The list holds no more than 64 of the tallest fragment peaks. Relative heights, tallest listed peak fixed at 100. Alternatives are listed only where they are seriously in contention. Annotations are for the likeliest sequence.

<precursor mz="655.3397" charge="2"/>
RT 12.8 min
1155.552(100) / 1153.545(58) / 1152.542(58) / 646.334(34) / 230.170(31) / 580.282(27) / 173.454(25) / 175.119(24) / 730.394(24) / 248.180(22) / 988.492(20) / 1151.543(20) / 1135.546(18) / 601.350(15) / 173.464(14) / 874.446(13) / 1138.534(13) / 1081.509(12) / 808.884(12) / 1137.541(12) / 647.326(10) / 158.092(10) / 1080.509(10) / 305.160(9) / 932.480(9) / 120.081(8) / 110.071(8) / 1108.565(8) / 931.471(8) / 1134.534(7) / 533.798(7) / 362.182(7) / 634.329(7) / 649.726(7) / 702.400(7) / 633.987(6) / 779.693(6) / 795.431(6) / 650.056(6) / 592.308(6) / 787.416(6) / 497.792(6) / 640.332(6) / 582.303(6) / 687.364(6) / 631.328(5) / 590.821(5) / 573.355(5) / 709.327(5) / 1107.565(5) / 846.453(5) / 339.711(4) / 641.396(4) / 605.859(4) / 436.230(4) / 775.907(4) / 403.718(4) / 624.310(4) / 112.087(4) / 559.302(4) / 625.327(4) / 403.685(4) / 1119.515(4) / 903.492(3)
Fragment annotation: {"112.087": "imm(R-NH3)", "120.081": "imm(F)", "158.092": "y1-NH3", "175.119": "y1", "230.170": "tag ion", "305.160": "y2-NH3", "362.182": "y3-NH3", "436.230": "y4", "533.798": "y8(2+)", "573.355": "a3", "580.282": "y6", "582.303": "y9-NH3(2+)", "590.821": "y9(2+)", "601.350": "b3", "646.334": "parent-H2O(2+)", "702.400": "a4", "709.327": "y7", "730.394": "b4", "787.416": "b5", "846.453": "a6", "874.446": "b6", "931.471": "b7", "932.480": "b7 iso1", "988.492": "b8", "1107.565": "a9", "1135.546": "b9"}
Call: (ac)-SNK(tmt)EGSGGFR
Confidence: secure, 99%
Calculated monoisotopic mass: 1308.6625 Da | Error: +1.8 ppm | Backbone bonds with an ion: 9 of 9 | Organism: Homo sapiens | Neutral mass: 1308.665 Da | Order not shown by the fragments: none

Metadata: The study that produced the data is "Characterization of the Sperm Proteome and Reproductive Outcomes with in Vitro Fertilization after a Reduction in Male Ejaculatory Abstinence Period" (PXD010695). Species: Homo sapiens. Conditions of this sample: material: sperm from semen; clinical group: normal. Proteins were proteolysed with trypsin. Data were collected with HCD fragmentation on Orbitrap Fusion.